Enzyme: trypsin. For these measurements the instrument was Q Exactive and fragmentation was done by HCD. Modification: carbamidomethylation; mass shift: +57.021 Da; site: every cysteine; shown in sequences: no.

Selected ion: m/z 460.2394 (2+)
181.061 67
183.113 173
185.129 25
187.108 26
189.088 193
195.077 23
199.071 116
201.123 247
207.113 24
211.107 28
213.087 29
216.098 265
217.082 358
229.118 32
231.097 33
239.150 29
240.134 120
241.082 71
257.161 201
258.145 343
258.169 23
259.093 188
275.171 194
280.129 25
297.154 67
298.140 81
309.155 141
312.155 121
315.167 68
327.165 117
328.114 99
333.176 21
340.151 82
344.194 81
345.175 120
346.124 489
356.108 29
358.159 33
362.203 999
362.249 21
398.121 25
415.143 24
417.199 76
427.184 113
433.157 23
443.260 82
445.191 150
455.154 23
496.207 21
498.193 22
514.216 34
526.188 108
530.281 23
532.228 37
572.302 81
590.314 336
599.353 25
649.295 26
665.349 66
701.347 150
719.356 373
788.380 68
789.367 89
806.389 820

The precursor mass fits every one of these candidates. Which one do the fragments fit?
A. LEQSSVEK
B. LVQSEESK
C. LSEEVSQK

Choose C, LSEEVSQK.

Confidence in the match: 99%
Peaks accounted for: 362.203 [y3] | 806.389 [y7] | 346.124 [internal-SEE] | 719.356 [y6] | 217.082 [internal-SE] | 258.145 [y2-NH3] | 590.314 [y5] | 216.098 [internal-SQ] | 201.123 [b2] | 257.161 [y2-H2O] | 275.171 [y2] | 189.088 [internal-SE-CO] | 259.093 [internal-EE] | 183.113 [b2-H2O] | 445.191 [internal-SEEV] | 701.347 [y6-H2O] | 312.155 [b3-H2O] | 345.175 [y3-NH3] | 199.071 [internal-SE-H2O] | 328.114 [internal-SEE-H2O] | 789.367 [y7-NH3] | 340.151 [internal-EEV-H2O] | 443.260 [y4-H2O] | 344.194 [y3-H2O] | 572.302 [y5-H2O] | 241.082 [internal-EE-H2O] | 315.167 [internal-VSQ] | 788.380 [y7-H2O] | 297.154 [internal-VSQ-H2O] | 231.097 [internal-EE-CO] | 358.159 [internal-EEV] | 229.118 [internal-EV] | 211.107 [internal-EV-H2O] | 187.108 [internal-VS]